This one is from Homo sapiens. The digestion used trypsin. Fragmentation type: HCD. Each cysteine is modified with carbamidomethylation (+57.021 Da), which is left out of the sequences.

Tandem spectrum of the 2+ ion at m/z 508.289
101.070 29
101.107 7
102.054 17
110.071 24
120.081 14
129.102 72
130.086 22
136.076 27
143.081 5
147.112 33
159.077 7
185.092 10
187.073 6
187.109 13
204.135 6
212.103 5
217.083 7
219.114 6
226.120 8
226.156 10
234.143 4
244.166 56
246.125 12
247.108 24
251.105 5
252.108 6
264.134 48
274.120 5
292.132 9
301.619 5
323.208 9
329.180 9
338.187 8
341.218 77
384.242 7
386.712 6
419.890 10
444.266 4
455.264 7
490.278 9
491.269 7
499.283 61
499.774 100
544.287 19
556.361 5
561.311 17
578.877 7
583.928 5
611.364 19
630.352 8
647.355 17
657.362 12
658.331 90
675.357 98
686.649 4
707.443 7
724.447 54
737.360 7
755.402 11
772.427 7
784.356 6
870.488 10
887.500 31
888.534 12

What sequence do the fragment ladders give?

Precursor: m/z 508.289; charge: 2+; neutral mass: 1014.563 Da.

From a start of water plus a proton (19.018), the y ions read from the C-terminal end:
y1 147.112: +128.094 = K
y2 244.166: +97.054 = P
y3 341.218: +97.052 = P
y4 455.264: +114.046 = N
y5 611.364: +156.100 = R
y6 724.447: +113.083 = L/I
y7 887.500: +163.053 = Y
Mass difference, last y ion to MH+: 128.07 = Q

b ions, from the N-terminus, starting at a proton (1.007):
b2 292.132: +291.125 = a gap (could be Q + Y, in either order)
b4 561.311: +269.179 = a gap (could be L/I + R, in either order)
b5 675.357: +114.046 = N
Between the last b ion and the whole peptide (MH+ - H2O): 322.20 = unidentified residues

matched_peptide = QYLRNPPK; calculated_mass = 1014.561 Da. The ladders do not distinguish L from I.

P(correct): 99%
Peaks accounted for: 101.070 is a1, 101.107 is immonium K, 129.102 is y1-H2O, 130.086 is y1-NH3, 136.076 is immonium Y, 147.112 is y1, 212.103 is int NP, 226.156 is y2-H2O, 244.166 is y2, 264.134 is a2, 274.120 is b2-H2O, 292.132 is b2, 323.208 is y3-H2O, 329.180 is b5-H2O++, 338.187 is b5++, 341.218 is y3, 386.712 is b6++, 444.266 is y7++, 455.264 is y4, 499.283 is prec-H2O++, 499.774 is prec-NH3++, 544.287 is b4-NH3, 561.311 is b4, 611.364 is y5, 658.331 is b5-NH3, 675.357 is b5, 724.447 is y6, 870.488 is y7-NH3, 887.500 is y7